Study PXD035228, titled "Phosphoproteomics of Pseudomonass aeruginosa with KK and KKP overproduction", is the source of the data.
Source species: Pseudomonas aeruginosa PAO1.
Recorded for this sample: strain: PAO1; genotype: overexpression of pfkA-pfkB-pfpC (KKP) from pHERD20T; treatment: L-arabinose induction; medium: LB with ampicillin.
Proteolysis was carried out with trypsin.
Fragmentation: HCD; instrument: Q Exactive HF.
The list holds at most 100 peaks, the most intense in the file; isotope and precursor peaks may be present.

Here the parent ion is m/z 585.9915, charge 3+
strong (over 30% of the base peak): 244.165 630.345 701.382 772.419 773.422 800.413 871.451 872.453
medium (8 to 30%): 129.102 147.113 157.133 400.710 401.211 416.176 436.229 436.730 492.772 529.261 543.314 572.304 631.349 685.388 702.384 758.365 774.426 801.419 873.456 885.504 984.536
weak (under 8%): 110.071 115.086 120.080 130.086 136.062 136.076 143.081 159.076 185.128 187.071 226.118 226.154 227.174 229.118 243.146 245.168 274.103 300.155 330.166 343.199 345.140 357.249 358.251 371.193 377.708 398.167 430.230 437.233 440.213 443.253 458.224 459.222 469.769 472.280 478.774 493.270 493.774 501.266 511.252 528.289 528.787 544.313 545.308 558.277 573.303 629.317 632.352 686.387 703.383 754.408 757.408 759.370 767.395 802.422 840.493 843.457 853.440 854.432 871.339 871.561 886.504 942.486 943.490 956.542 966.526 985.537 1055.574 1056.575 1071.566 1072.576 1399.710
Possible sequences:
1. NKSELIDAIAASADIPK	confident, 99%
PTMs: none
Monoisotopic mass: 1754.9414 Da
Precursor mass error: +6.4 ppm
Protein match: DNA-binding protein HU-beta (hupB, P05384)
Protein's organism: Pseudomonas aeruginosa
Observed mass: 1754.953 Da
Residues the ladder does not order: N1-K2, S3-E4
Peak labels:
m/z 115.086: int AA-CO
m/z 129.102: y1-H2O
m/z 130.086: y1-NH3
m/z 143.081: int AA
m/z 147.113: y1
m/z 157.133: int AI-CO
m/z 159.076: int AS
m/z 185.128: int AI
m/z 187.071: int DA
m/z 226.118: b2-NH3
m/z 226.154: y2-H2O
m/z 227.174: int LI
m/z 229.118: int ID
m/z 243.146: b2
m/z 244.165: y2
m/z 245.168: y2 isotope
m/z 274.103: int SAD
m/z 300.155: int IDA
m/z 330.166: int SEL
m/z 343.199: b6++
m/z 345.140: int ASAD
m/z 357.249: y3
m/z 358.251: y3 isotope
m/z 371.193: int DAIA
m/z 377.708: y8-H2O++
m/z 400.710: b7++
m/z 401.211: b7++ isotope
m/z 436.229: b8++
m/z 436.730: b8++ isotope
m/z 437.233: b8++ 2nd isotope
m/z 443.253: y9++
m/z 459.222: b4
m/z 469.769: y10-H2O++
m/z 472.280: y4
m/z 478.774: y10++
m/z 492.772: b9++
m/z 493.270: b9++ isotope
m/z 493.774: b9++ 2nd isotope
m/z 528.289: b10++
m/z 528.787: b10++ isotope
m/z 543.314: y5
m/z 544.313: y5 isotope
m/z 572.304: b5
m/z 573.303: b5 isotope
m/z 630.345: y6
m/z 631.349: y6 isotope
m/z 632.352: y6 2nd isotope
m/z 685.388: b6
m/z 686.387: b6 isotope
m/z 701.382: y7
m/z 702.384: y7 isotope
m/z 703.383: y7 2nd isotope
m/z 754.408: y8-H2O
m/z 757.408: y15++
m/z 772.419: y8
m/z 773.422: y8 isotope
m/z 774.426: y8 2nd isotope
m/z 800.413: b7
m/z 801.419: b7 isotope
m/z 802.422: b7 2nd isotope
m/z 843.457: a8
m/z 853.440: b8-H2O
m/z 854.432: b8-NH3
m/z 871.451: b8
m/z 872.453: b8 isotope
m/z 873.456: b8 2nd isotope
m/z 885.504: y9
m/z 886.504: y9 isotope
m/z 956.542: y10
m/z 966.526: b9-H2O
m/z 984.536: b9
m/z 985.537: b9 isotope
m/z 1055.574: b10
m/z 1056.575: b10 isotope
m/z 1071.566: y11
m/z 1072.576: y11 isotope
m/z 1399.710: b14